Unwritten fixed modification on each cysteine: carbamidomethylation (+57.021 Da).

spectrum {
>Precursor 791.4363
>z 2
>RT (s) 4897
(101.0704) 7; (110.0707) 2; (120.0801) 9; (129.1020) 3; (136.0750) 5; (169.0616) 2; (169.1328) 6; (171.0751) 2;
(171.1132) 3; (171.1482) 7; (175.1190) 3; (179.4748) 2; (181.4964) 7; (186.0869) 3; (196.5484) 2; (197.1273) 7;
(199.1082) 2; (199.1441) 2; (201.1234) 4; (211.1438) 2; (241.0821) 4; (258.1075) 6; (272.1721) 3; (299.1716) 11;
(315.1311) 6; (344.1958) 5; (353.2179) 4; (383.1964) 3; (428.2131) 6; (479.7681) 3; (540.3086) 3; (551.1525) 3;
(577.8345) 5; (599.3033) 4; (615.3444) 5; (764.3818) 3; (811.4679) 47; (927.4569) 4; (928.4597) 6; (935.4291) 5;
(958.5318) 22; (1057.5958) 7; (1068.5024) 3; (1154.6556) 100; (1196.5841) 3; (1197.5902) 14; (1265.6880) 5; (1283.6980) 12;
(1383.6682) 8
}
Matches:
* LGQEPVFPVTELPR [0.50]
* IGQEPVFPVTELPR [0.50]
Precursor neutral mass: 1580.858 Da
Peak identities for the leading candidate:
- 1154.6556: y10
- 811.4679: y7
- 958.5318: y8
- 1283.6980: y11
- 299.1716: b3
- 120.0801: imm F
- 197.1273: int(PV)
- 101.0704: imm Q
- 1057.5958: y9
- 315.1311: int(GQE)
- 169.1328: int(PV-CO)
- 428.2131: b4
- 258.1075: int(QE)
- 344.1958: int(PVF)
- 577.8345: y10^2
- 615.3444: y5
- 1265.6880: y11-H2O
- 201.1234: int(VT)
- 272.1721: y2
- 171.1132: b2
- 479.7681: y8^2
- 175.1190: y1
- 186.0869: int(GQ)
- 211.1438: int(LP)

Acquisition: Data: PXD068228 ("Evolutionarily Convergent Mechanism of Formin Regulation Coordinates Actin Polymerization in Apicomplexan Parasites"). The sample under study is from Toxoplasma gondii ME49. Protein digestion was performed with trypsin. Which instrument? Orbitrap Eclipse.